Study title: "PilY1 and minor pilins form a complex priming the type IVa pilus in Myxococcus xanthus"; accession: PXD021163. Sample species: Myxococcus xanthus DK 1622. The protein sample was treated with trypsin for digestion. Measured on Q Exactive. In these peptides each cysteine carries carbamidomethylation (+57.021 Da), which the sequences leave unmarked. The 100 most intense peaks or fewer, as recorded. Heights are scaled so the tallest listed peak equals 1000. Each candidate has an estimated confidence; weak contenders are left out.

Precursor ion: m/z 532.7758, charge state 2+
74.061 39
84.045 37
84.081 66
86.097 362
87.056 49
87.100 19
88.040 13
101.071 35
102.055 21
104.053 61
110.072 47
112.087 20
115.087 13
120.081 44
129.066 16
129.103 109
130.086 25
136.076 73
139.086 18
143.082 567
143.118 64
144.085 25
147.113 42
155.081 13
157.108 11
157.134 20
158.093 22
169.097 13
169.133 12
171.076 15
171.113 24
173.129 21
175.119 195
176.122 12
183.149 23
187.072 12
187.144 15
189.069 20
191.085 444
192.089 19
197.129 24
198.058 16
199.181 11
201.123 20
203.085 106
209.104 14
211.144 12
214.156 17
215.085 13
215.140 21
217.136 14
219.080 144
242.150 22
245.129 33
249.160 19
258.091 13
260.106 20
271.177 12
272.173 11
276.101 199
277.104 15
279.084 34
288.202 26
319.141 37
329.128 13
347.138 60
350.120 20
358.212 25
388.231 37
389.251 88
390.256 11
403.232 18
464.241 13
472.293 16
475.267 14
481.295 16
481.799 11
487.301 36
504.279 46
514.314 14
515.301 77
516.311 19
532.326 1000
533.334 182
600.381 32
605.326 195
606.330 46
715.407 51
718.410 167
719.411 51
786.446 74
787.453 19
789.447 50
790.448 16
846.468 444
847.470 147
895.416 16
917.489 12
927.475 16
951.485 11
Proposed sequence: SMGAITDTIR
Match confidence: firm
Modified residues: none | Calculated mass: 1063.5332 Da | Explained intensity: 48% | Cleavages seen: 8 of 9 | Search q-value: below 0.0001 | Protein match: Methyl-accepting chemotaxis protein DifA (difA, Q1CXR0) | Residues: 321-330 | Protein's organism: Myxococcus xanthus | Neutral mass: 1063.537 Da | Order not shown by the fragments: S1-M2
Peak labels:
175.119: y1
288.202: y2
389.251: y3
504.279: y4
605.326: y5
718.410: y6
789.447: y7
846.468: y8
219.080: b2
276.101: b3
347.138: b4
157.108: y1-H2O
158.093: y1-NH3
271.177: y2-NH3
258.091: b3-H2O
329.128: b4-H2O
191.085: a2
319.141: a4
101.071: internal-GA-CO
129.066: internal-GA
187.144: internal-IT-CO
189.069: internal-MG
197.129: internal-IT-H2O
215.140: internal-IT
242.150: internal-GAI
260.106: internal-MGA
74.061: T immonium
86.097: L/I immonium
88.040: D immonium
104.053: M immonium
112.087: R-NH3 immonium
87.100: L/I immonium isotope
176.122: y1 isotope
192.089: a2 isotope
277.104: b3 isotope
390.256: y3 isotope
606.330: y5 isotope
719.411: y6 isotope
790.448: y7 isotope
847.470: y8 isotope